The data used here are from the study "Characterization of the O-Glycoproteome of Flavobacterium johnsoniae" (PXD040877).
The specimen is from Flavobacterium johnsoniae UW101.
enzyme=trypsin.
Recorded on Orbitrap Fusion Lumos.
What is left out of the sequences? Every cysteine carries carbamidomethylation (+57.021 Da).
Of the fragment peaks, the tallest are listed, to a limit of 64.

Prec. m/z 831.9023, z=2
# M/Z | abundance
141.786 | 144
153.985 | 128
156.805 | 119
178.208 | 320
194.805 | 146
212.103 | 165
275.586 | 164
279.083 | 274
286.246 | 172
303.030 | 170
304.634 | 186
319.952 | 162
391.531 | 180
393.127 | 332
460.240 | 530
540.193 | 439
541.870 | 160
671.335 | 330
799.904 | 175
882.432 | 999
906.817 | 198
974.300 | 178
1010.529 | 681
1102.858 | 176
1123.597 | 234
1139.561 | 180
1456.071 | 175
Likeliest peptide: M[Oxidation]MNFIKPNPNPSEK, probability 60% / MM[Oxidation]NFIKPNPNPSEK, probability 35%
The doubt is over which residue is modified.
Species: Flavobacterium johnsoniae
Ions assigned, taking the likeliest candidate: 212.10 PN internal; 279.08 b2; 393.13 b3; 460.24 y4; 540.19 b4; 671.34 y6; 799.90 precursor-CH4SO++; 882.43 y8; 1010.53 y9; 1139.56 b10-CH4SO